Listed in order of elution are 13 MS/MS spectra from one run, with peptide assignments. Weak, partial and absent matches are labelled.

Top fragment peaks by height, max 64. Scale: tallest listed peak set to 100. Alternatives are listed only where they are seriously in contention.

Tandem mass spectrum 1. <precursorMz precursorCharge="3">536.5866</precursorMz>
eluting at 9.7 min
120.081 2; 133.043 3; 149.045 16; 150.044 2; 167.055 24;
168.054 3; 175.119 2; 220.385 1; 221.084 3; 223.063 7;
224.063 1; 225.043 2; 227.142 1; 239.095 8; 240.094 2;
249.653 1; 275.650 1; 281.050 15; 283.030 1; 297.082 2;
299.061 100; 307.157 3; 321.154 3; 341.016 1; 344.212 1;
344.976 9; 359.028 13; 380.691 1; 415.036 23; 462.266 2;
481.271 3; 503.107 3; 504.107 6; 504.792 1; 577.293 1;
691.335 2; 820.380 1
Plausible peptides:
1. [TMT6plex]-NHC[Carbamidomethyl]FENDSTVR [90%]
Theoretical neutral mass: 1606.7361 Da; Backbone bonds with an ion: 8 of 10; Protein's organism: Oceanidesulfovibrio marinus; Neutral mass: 1606.738 Da
Assigned peaks: 175.119 y1 | 462.266 y4 | 577.293 y5 | 691.335 y6 | 820.380 y7 | 344.212 b1 | 481.271 b2 | 321.154 b3 2+ | 120.081 imm. F | 133.043 imm. C(cam)

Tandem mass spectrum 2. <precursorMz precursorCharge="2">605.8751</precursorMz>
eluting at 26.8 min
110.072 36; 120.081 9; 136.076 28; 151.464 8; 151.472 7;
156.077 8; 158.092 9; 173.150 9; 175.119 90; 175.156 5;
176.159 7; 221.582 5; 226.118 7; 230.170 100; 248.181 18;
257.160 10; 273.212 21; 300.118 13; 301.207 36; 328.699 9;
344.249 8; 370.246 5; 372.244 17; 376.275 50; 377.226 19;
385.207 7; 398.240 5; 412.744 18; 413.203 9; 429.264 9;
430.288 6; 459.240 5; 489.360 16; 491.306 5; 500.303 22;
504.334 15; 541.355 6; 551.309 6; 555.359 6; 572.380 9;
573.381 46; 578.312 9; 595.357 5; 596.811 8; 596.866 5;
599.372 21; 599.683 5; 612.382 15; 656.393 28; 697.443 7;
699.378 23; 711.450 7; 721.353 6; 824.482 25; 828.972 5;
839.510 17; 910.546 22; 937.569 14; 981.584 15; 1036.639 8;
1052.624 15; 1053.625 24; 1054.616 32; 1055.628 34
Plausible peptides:
1. [TMT6plex]-AAGAVGPALVR [99%]
Theoretical neutral mass: 1209.7396 Da; Backbone bonds with an ion: 9 of 10; Protein's organism: Oceanidesulfovibrio marinus; Neutral mass: 1209.736 Da
Assigned peaks: 175.119 y1 | 555.359 y5 | 612.382 y6 | 711.450 y7 | 839.510 y9 | 910.546 y10 | 301.207 b1 | 372.244 b2 | 429.264 b3 | 500.303 b4 | 599.372 b5 | 656.393 b6 | 824.482 b8 | 937.569 b9 | 1036.639 b10 | 158.092 y1-NH3 | 257.160 y2-NH3 | 370.246 y3-NH3 | 595.357 y6-NH3 | 273.212 a1 | 344.249 a2 | 596.866 p-H2O 2+ | 226.118 int(GPA) | 230.170 cleaved tag

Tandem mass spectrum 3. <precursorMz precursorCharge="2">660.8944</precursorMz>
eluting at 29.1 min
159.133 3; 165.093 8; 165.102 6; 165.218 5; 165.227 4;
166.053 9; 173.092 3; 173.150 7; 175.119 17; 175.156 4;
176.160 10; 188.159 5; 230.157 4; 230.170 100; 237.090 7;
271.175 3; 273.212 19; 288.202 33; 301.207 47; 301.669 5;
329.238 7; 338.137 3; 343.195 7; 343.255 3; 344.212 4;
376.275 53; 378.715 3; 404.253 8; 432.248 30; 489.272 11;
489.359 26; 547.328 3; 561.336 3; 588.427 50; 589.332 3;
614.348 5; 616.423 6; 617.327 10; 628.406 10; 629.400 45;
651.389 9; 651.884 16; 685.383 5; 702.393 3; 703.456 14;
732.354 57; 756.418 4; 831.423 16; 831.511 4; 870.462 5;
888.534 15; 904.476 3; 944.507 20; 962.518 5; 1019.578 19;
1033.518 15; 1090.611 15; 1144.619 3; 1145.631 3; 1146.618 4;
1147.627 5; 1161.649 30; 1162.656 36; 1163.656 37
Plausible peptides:
1. [TMT6plex]-AMGQDVLK[TMT6plex] picked at isotope +1 [99%]
Theoretical neutral mass: 1318.7685 Da; Backbone bonds with an ion: 7 of 7; Protein's organism: Oceanidesulfovibrio marinus; Neutral mass: 1319.774 Da (M+1 peak)
Assigned peaks: 376.275 y1 | 489.359 y2 | 588.427 y3 | 703.456 y4 | 831.511 y5 | 888.534 y6 | 1019.578 y7 | 301.207 b1 | 432.248 b2 | 489.272 b3 | 617.327 b4 | 732.354 b5 | 831.423 b6 | 944.507 b7 | 273.212 a1 | 404.253 a2 | 589.332 a4 | 651.389 p-H2O 2+ | 230.170 cleaved tag | 651.884 p-H2O 2+ 13C

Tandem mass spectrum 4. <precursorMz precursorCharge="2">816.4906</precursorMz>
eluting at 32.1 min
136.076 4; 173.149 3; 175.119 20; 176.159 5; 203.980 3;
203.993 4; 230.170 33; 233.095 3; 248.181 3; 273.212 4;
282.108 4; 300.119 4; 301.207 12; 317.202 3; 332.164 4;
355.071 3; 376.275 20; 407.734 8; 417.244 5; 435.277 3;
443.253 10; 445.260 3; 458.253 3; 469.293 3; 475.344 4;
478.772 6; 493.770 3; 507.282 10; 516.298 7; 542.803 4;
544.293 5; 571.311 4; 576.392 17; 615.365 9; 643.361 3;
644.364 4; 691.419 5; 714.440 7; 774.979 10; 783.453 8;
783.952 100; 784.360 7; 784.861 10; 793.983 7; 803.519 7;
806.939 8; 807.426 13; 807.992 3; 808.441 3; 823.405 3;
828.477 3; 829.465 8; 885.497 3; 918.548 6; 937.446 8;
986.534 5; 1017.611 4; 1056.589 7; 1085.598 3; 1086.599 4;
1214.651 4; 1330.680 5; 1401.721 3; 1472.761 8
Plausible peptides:
1. [TMT6plex]-AGSAVVNIN[Deamidated]TVK[TMT6plex] [80%]
2. [TMT6plex]-AGSAVVN[Deamidated]INTVK[TMT6plex] [20%]
Protein's organism: Oceanidesulfovibrio marinus; Neutral mass: 1630.967 Da
Assigned peaks under the best match: 376.275 y1 | 475.344 y2 | 576.392 y3 | 691.419 y4 | 918.548 y6 | 1017.611 y7 | 301.207 b1 | 445.260 b3 | 516.298 b4 | 615.365 b5 | 714.440 b6 | 828.477 b7 | 1056.589 b9 | 273.212 a1 | 230.170 cleaved tag

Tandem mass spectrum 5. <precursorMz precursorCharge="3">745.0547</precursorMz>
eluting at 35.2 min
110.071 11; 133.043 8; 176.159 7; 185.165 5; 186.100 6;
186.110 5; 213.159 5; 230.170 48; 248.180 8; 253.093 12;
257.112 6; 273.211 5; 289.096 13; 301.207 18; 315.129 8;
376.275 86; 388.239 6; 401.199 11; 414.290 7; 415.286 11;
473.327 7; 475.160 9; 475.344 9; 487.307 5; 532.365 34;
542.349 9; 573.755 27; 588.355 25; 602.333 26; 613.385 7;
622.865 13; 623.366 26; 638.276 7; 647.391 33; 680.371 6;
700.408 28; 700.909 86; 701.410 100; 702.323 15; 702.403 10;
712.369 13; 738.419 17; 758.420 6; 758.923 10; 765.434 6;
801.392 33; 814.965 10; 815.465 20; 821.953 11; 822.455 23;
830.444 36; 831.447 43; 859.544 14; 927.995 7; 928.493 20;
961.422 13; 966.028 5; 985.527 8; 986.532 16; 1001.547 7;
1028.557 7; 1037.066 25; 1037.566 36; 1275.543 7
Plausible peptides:
1. [TMT6plex]-DAN[Deamidated]GNVC[Carbamidomethyl]QGEVLVDGVK[TMT6plex] [75%]
2. [TMT6plex]-DANGN[Deamidated]VC[Carbamidomethyl]QGEVLVDGVK[TMT6plex] [15%]
Neutral mass: 2232.142 Da
Assigned peaks under the best match: 376.275 y1 | 475.344 y2 | 532.365 y3 | 647.391 y4 | 859.544 y6 | 702.323 b5 | 801.392 b6 | 961.422 b7 | 1275.543 b10 | 388.239 a2 | 315.129 int(QGE) | 475.160 int(C[Carbamidomethyl]QGE) | 133.043 imm. C(cam) | 230.170 cleaved tag

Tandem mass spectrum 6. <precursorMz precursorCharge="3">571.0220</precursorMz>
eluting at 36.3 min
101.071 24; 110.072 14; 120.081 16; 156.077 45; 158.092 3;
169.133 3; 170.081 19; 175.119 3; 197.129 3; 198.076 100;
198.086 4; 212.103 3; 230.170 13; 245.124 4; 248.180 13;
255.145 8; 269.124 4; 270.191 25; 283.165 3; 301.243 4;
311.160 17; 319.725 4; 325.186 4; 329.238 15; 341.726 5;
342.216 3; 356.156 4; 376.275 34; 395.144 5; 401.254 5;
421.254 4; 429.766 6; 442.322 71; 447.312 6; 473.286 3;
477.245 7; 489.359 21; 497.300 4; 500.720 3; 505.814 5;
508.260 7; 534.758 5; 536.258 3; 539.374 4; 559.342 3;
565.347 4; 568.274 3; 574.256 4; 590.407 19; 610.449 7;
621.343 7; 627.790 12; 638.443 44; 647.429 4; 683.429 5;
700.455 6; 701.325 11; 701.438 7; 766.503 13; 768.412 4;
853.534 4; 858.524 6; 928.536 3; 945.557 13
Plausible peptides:
1. [TMT6plex]-VIPVQSGT[Dehydrated]QTLK[TMT6plex] [85%]
Theoretical neutral mass: 1710.0446 Da; Backbone bonds with an ion: 10 of 11; Protein's organism: Oceanidesulfovibrio marinus; Neutral mass: 1710.044 Da
Assigned peaks: 376.275 y1 | 489.359 y2 | 590.407 y3 | 401.254 y5 2+ | 858.524 y6 | 429.766 y6 2+ | 945.557 y7 | 473.286 y7 2+ | 329.238 b1 | 442.322 b2 | 539.374 b3 | 638.443 b4 | 766.503 b5 | 853.534 b6 | 700.455 y4-H2O | 701.438 y4-NH3 | 421.254 y6-NH3 2+ | 928.536 y7-NH3 | 301.243 a1 | 610.449 a4 | 565.347 p-NH3 3+ | 269.124 int(GT[Dehydrated]Q) | 325.186 int(PVQ) | 356.156 int(QSGT[Dehydrated]) | 101.071 imm. Q | 230.170 cleaved tag

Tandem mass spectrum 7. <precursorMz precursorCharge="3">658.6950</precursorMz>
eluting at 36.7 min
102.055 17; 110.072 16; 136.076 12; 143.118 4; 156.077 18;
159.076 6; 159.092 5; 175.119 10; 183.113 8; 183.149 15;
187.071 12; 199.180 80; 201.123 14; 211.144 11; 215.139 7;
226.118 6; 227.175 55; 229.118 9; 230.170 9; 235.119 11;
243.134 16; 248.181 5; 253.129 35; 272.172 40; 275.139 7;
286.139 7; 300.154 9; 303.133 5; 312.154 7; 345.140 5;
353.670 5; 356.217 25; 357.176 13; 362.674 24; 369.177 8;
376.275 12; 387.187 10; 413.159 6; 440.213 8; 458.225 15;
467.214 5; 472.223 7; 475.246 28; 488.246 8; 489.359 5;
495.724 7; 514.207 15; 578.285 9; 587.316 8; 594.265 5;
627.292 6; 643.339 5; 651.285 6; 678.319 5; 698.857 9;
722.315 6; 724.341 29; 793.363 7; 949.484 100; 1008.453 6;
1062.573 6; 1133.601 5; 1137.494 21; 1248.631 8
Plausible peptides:
1. LLEVTGIDAIPQHVSEPR [99%]
Theoretical neutral mass: 1973.0582 Da; Backbone bonds with an ion: 10 of 17; Protein's organism: Oceanidesulfovibrio marinus; Neutral mass: 1973.063 Da
Assigned peaks: 175.119 y1 | 272.172 y2 | 488.246 y4 | 587.316 y5 | 949.484 y8 | 475.246 y8 2+ | 1062.573 y9 | 1133.601 y10 | 1248.631 y11 | 227.175 b2 | 356.217 b3 | 199.180 a2 | 159.076 int(TG) | 183.113 int(VT-H2O) | 183.149 int(IP-CO) | 187.071 int(DA) | 201.123 int(VT) | 211.144 int(IP) | 215.139 int(LE-CO) | 226.118 int(PQ) | 229.118 int(EV) | 243.134 int(LE) | 286.139 int(GID) | 300.154 int(IDA) | 357.176 int(GIDA) | 387.187 int(EVTG) | 678.319 int(PQHVSE) | 102.055 imm. E | 110.072 imm. H

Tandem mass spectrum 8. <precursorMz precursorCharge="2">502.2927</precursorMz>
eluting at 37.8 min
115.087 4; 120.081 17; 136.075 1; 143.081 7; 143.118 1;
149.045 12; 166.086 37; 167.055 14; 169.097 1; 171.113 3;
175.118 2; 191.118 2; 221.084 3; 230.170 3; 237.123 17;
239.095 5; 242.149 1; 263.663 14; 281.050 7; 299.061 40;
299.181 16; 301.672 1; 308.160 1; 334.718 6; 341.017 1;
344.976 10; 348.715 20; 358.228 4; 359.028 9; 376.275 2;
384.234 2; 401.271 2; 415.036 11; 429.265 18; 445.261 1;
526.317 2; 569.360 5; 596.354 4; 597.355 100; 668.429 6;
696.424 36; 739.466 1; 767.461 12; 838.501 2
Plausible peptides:
1. [TMT6plex]-GAAPAVAAF [99%]
Theoretical neutral mass: 1002.5701 Da; Backbone bonds with an ion: 7 of 8; Protein's organism: Oceanidesulfovibrio marinus; Neutral mass: 1002.571 Da
Assigned peaks: 166.086 y1 | 237.123 y2 | 308.160 y3 | 358.228 b2 | 429.265 b3 | 526.317 b4 | 597.355 b5 | 696.424 b6 | 767.461 b7 | 838.501 b8 | 401.271 a3 | 569.360 a5 | 668.429 a6 | 739.466 a7 | 115.087 int(AA-CO) | 143.081 int(AA) | 143.118 int(AV-CO) | 169.097 int(AP) | 171.113 int(AV) | 242.149 int(AVA) | 120.081 imm. F | 230.170 cleaved tag

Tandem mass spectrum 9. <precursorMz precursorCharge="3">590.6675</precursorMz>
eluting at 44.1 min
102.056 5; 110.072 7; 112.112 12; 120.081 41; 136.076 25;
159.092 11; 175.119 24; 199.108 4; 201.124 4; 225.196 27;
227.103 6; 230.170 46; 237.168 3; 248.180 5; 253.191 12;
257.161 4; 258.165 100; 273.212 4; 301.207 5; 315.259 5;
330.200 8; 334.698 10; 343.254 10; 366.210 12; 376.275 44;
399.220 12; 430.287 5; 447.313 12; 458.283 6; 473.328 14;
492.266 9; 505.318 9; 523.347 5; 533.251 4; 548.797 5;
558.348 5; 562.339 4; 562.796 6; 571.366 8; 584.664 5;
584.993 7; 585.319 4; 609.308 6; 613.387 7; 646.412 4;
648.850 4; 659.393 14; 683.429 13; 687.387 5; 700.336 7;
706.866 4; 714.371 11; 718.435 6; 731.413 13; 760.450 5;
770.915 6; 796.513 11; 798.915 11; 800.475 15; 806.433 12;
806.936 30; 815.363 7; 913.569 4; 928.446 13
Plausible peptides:
1. [TMT6plex]-IMLSAVEEAQAK[TMT6plex] with a sodium ion in place of a proton (+21.982 Da); the site is not settled [80%]
Neutral mass: 1768.981 Da
Assigned peaks: 376.275 y1 | 447.313 y2 | 646.412 y4 | 399.220 y5 2+ | 548.797 y8 2+ | 648.850 y10 2+ | 714.371 y11 2+ | 343.254 b1 | 430.287 y2-NH3 | 558.348 y3-NH3 | 315.259 a1 | 584.664 p-H2O 3+ | 584.993 p-NH3 3+ | 102.056 imm. E | 230.170 cleaved tag

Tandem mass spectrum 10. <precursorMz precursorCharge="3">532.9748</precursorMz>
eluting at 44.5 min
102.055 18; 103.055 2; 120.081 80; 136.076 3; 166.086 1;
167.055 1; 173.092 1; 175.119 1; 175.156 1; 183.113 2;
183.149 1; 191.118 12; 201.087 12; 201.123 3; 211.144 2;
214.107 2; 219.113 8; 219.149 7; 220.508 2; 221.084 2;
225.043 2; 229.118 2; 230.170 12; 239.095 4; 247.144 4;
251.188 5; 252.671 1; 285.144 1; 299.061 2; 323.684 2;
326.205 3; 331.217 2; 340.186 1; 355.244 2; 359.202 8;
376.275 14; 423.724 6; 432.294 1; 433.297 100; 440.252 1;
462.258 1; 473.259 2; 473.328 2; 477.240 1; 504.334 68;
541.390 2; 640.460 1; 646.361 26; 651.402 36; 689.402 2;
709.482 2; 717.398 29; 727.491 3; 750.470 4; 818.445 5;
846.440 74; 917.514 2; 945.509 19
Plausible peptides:
1. [TMT6plex]-TSDLAEVFAGK[TMT6plex] picked at isotope +1 [99%]
Theoretical neutral mass: 1594.8972 Da; Backbone bonds with an ion: 8 of 10; Neutral mass: 1595.903 Da (M+1 peak)
Assigned peaks: 376.275 y1 | 433.297 y2 | 504.334 y3 | 252.671 y3 2+ | 651.402 y4 | 326.205 y4 2+ | 750.470 y5 | 331.217 b1 | 646.361 b4 | 717.398 b5 | 846.440 b6 | 945.509 b7 | 689.402 a5 | 818.445 a6 | 917.514 a7 | 173.092 int(AE-CO) | 191.118 int(FA-CO) | 201.087 int(AE) | 201.123 int(DL-CO) | 219.113 int(FA) | 219.149 int(VF-CO) | 229.118 int(DL) | 247.144 int(VF) | 102.055 imm. E | 120.081 imm. F | 230.170 cleaved tag

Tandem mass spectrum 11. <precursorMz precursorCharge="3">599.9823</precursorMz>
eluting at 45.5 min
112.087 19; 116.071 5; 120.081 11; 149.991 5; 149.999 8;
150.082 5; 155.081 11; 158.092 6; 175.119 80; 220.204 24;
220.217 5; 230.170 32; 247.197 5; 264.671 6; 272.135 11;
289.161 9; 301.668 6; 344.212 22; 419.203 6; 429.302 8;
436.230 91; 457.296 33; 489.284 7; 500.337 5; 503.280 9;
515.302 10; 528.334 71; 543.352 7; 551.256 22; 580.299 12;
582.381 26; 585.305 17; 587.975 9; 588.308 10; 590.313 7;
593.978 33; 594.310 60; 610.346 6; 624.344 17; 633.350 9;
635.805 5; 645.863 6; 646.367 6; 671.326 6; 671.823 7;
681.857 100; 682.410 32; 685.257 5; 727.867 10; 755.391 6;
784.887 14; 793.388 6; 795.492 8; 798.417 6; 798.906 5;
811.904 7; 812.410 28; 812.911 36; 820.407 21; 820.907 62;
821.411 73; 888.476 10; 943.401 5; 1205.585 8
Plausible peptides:
1. [TMT6plex]-NLAPGLSTLEDFNR with a sodium ion in place of a proton (+21.982 Da) (unlocalised) [90%]
Protein's organism: Oceanidesulfovibrio marinus; Neutral mass: 1796.925 Da
Assigned peaks: 175.119 y1 | 289.161 y2 | 436.230 y3 | 551.256 y4 | 635.805 y11 2+ | 671.326 y12 2+ | 727.867 y13 2+ | 344.212 b1 | 457.296 b2 | 528.334 b3 | 682.410 b5 | 795.492 b6 | 158.092 y1-NH3 | 272.135 y2-NH3 | 419.203 y3-NH3 | 685.257 y5-NH3 | 429.302 a2 | 500.337 a3 | 593.978 p-H2O 3+ | 594.310 p-NH3 3+ | 155.081 int(PG) | 112.087 imm. R-NH3 | 120.081 imm. F | 230.170 cleaved tag | 671.823 y12 2+ 13C

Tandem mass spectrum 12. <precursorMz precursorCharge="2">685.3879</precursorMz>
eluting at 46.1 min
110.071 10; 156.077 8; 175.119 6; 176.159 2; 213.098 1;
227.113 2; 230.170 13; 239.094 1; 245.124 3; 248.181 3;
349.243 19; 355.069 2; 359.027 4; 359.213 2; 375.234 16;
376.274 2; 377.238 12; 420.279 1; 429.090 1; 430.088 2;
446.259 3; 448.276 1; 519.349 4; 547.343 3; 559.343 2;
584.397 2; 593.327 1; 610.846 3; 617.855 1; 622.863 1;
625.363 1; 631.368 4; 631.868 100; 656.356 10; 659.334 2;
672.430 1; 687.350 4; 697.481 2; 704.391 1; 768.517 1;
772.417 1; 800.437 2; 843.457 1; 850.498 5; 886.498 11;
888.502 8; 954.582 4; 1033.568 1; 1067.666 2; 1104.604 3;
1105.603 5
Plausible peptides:
1. [TMT6plex]-FAVPVLEGTAH [40%]
Neutral mass: 1368.761 Da
Assigned peaks: 156.077 y1 | 227.113 y2 | 377.238 b1 | 448.276 b2 | 547.343 b3 | 349.243 a1 | 420.279 a2 | 519.349 a3 | 110.071 imm. H | 230.170 cleaved tag

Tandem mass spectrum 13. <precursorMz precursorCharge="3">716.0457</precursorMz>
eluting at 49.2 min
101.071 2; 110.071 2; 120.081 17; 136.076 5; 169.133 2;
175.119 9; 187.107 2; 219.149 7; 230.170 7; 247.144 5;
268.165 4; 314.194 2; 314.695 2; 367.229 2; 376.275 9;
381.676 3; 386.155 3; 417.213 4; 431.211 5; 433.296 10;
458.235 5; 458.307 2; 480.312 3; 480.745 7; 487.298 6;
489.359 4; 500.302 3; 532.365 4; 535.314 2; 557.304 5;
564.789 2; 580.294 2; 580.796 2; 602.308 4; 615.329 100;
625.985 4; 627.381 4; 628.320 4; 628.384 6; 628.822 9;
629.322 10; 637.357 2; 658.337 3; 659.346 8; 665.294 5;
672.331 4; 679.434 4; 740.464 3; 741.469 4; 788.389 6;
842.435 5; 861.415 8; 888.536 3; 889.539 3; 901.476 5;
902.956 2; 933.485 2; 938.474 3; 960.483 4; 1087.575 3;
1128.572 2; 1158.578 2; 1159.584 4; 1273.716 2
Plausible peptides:
1. [TMT6plex]-MC[Carbamidomethyl]SGPVVVSVLEGDGAIAR [90%]
Theoretical neutral mass: 2145.1125 Da; Backbone bonds with an ion: 9 of 18; Protein's organism: Oceanidesulfovibrio marinus; Neutral mass: 2145.115 Da
Assigned peaks: 175.119 y1 | 487.298 y5 | 659.346 y7 | 788.389 y8 | 901.476 y9 | 1087.575 y11 | 665.294 b4 | 861.415 b6 | 960.483 b7 | 1128.572 b9-H2O | 230.170 cleaved tag

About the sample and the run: Sample: Oceanidesulfovibrio marinus. Experimental condition: run type: fraction series; strain: CS1; material: cells. Proteins were subjected to digestion with trypsin. Data were collected with HCD fragmentation on Q Exactive Plus.